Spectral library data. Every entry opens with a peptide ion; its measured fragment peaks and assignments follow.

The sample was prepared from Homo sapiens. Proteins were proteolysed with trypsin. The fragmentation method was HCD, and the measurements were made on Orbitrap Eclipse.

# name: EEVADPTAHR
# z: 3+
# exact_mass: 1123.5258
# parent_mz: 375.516
84.044 15 Imm-E-H2O,
84.081 8,
86.096 54,
87.055 8,
102.055 6 a1,
110.071 20 Imm-H,
112.087 4 Imm-R-NH3,
115.087 4,
116.071 5,
129.102 7,
130.086 3,
136.076 3,
143.118 5,
147.113 4,
158.092 6 y1-NH3,
167.081 5,
175.119 53 y1,
181.588 7,
183.113 3,
185.093 5,
189.087 4,
194.103 33,
195.077 9,
213.087 6,
217.082 4,
241.082 3 b2-H2O,
273.120 4,
289.488 3 y8+++,
290.147 11,
291.162 12 y5++,
347.686 6,
348.674 4 y6++,
356.199 15,
357.068 3,
359.067 6,
360.712 11,
368.169 3,
370.194 8,
383.215 6 y3,
384.194 9 y7++,
385.257 8,
387.142 4,
387.199 100,
405.715 4,
416.232 4,
433.728 5 y8++,
449.249 9,
455.250 6,
471.747 7,
471.997 3,
484.263 6 y4,
506.270 17,
511.264 5,
557.305 3,
567.264 11,
581.307 7,
592.248 10,
598.307 10,
609.274 19,
626.301 34,
711.388 3,
722.359 3,
739.383 9,
741.390 3
//
Reliability: 0.99

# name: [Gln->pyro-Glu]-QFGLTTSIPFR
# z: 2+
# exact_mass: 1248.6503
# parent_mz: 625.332
102.054 6,
110.071 34,
120.080 39 Imm-F,
129.102 12,
130.086 8,
136.075 13,
143.117 10,
147.112 9,
157.133 6,
159.091 5,
169.096 6,
172.071 5,
173.127 5 int SI-CO,
175.118 19 y1,
181.588 32,
181.607 8,
185.091 10,
187.143 6 int LT-CO,
197.127 5 int LT-H2O,
199.180 15,
201.123 8 int SI,
212.103 5,
213.085 4,
215.138 8 int LT,
217.133 7,
227.175 9,
231.113 6 a2,
243.134 5,
258.106 5,
259.107 10 b2,
272.160 5 int GLT,
305.162 7 y2-NH3,
322.188 4 y2,
393.219 5,
401.218 19 a4,
402.215 18 y3-NH3,
419.240 100 y3,
429.214 15 b4,
512.251 8 b5-H2O,
530.261 24 b5,
532.325 14 y4,
595.286 8,
607.319 17,
613.299 15 b6-H2O,
613.974 6,
616.326 16 prec-H2O++,
618.662 5,
618.988 7,
619.353 29 y5,
619.644 6,
631.308 6 b6,
652.597 9,
652.741 7,
652.882 5,
682.319 8,
700.335 8 b7-H2O,
720.404 48 y6,
777.447 8,
785.429 7,
803.439 5 y7-H2O,
813.414 21 b8-H2O,
821.452 57 y7,
823.413 11,
831.439 6
//
Reliability: 0.99